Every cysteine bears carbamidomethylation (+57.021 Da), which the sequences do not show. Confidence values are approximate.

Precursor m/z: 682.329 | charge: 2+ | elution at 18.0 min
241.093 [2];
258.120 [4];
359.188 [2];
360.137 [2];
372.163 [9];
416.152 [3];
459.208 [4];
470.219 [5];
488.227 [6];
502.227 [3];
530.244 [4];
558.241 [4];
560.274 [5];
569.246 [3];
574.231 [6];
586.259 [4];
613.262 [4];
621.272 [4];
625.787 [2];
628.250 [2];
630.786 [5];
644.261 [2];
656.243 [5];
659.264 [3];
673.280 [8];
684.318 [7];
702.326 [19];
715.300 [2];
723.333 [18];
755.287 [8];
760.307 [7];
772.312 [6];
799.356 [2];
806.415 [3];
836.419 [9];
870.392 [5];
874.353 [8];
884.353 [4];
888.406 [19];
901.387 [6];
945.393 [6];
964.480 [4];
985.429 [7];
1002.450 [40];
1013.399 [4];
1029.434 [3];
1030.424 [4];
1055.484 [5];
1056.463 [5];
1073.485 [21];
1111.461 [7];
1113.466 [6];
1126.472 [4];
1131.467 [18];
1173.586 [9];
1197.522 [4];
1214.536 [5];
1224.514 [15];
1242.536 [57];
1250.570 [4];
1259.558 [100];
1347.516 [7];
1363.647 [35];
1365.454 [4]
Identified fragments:
1363.647	parent
723.333	y(6)
836.419	y(7)
901.387	b(9)-NH3
560.274	y(5)
964.480	y(8)
1250.570	y(12)
625.787	y(12)²⁺
Plausible peptides:
#1 LGGGDQIYNDGVR (0.80)

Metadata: This sample is of Periconia digitata origin. The proteins were cleaved with trypsin. The experiment used timsTOF Pro as its mass spectrometer.